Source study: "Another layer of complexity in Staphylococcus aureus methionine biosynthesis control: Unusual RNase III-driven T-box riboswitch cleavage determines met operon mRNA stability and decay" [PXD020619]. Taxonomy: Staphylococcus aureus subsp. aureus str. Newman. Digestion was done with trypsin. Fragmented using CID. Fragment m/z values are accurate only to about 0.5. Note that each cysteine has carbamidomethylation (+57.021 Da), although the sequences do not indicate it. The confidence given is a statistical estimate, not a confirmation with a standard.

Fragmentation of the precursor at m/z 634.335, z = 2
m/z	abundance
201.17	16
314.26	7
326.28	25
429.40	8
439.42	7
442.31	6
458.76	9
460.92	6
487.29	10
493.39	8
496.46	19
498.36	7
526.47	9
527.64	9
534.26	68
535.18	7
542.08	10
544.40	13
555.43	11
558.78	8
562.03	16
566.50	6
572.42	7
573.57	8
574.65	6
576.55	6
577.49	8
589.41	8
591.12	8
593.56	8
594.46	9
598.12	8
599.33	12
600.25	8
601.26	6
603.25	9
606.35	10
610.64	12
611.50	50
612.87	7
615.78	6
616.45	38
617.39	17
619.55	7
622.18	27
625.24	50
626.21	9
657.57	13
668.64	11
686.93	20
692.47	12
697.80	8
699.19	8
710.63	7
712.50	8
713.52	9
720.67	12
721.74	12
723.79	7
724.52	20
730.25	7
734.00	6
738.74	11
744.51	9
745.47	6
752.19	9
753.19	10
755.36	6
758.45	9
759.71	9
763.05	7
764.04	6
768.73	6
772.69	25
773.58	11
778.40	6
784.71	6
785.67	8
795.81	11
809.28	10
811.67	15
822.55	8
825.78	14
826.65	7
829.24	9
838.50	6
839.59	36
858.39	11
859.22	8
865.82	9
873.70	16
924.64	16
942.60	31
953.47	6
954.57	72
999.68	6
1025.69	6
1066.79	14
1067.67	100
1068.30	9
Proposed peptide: SILDDIDGIGNK[Label:13C(6)15N(2)], 99%
Mods: a heavy SILAC label on K12
Calculated monoisotopic mass: 1266.6547 Da
Explained intensity: 44%
Bonds covered: 10 of 11
Precursor neutral mass: 1266.655 Da
Order taken from the database: N11-K12
Fragment matches:
y3: 326.28
y4: 439.42
y5: 496.46
y6: 611.50
y7: 724.52
y8: 839.59
y9: 954.57
y10: 1067.67
y10++: 534.26
y11++: 591.12
b2: 201.17
b3: 314.26
b4: 429.40
b5: 544.40
b6: 657.57
b9: 942.60
b10: 999.68
y6-NH3: 594.46
y8-NH3: 822.55
b5-H2O: 526.47
b9-H2O: 924.64
a7: 744.51
precursor-H2O++: 625.24